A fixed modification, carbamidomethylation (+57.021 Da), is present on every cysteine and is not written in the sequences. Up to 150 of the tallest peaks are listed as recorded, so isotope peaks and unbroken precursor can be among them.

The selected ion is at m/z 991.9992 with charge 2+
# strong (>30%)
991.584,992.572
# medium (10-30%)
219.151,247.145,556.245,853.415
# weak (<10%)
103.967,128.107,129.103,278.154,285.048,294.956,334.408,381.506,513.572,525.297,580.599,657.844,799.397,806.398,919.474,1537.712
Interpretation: FVVTGSKDETIHIYDMK, good
Mass error: +1.0 ppm
Intensity explained: 28%
Bond coverage: 6 of 16
Protein: p21-activated protein kinase-interacting protein 1 (PAK1IP1, Q9NWT1)
Protein's organism: Homo sapiens
Observed mass: 1981.984 Da
Order not fixed by the main ion series: F1-V2, V3-T10, Y14-D15, M16-K17
Fragment annotation:
- 129.10: y1-H2O
- 219.15: a2
- 247.15: b2
- 278.15: y2
- 556.25: y4
- 657.84: b12(2+)
- 806.40: y6
- 919.47: y7

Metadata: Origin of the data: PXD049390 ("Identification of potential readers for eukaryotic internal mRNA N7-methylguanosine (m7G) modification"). In terms of species, the sample is from Homo sapiens. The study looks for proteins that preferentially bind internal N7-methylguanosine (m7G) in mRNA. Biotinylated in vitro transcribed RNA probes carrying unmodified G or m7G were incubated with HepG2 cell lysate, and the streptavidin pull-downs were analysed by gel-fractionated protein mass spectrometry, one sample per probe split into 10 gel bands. Conditions of this sample: strain: HepG2; material: cell lysate; extract: biotinylated RNA probe streptavidin pull-down; fraction: gel band 05. Peptides were produced with trypsin as the protease. The instrument in this experiment was Orbitrap Fusion Lumos.